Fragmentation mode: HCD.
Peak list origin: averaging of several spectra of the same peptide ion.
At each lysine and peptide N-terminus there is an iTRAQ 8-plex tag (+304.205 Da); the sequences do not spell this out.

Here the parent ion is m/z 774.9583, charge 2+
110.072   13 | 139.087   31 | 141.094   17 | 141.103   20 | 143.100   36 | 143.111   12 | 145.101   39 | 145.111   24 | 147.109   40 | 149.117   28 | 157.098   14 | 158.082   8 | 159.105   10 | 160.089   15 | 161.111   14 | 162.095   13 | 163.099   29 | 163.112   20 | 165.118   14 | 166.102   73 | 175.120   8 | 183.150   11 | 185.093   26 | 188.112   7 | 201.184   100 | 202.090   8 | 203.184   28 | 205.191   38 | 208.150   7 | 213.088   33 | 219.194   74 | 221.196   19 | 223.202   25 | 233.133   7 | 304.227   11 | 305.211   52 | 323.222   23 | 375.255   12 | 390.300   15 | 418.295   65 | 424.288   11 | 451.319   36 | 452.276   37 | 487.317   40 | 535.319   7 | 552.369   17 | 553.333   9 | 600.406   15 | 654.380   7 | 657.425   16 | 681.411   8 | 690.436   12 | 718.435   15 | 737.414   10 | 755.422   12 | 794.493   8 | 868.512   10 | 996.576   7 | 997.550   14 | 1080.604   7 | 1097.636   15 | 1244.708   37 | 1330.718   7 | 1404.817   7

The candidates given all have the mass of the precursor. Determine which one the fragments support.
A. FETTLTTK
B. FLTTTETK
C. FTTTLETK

FTTTLETK, choice C. For the b and y ions, the match counts are 5 for A, 7 for B and 12 for C.

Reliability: 0.99
Explained peaks:
mz,ion
305.211,intact tag
424.288,a1
451.319,y1
452.276,b1
535.319,b2-18
552.369,y2
553.333,b2
654.380,b3
681.411,y3
737.414,b4-18
755.422,b4
794.493,y4
868.512,b5
996.576,y6
997.550,b6
1080.604,b7-18
1097.636,y7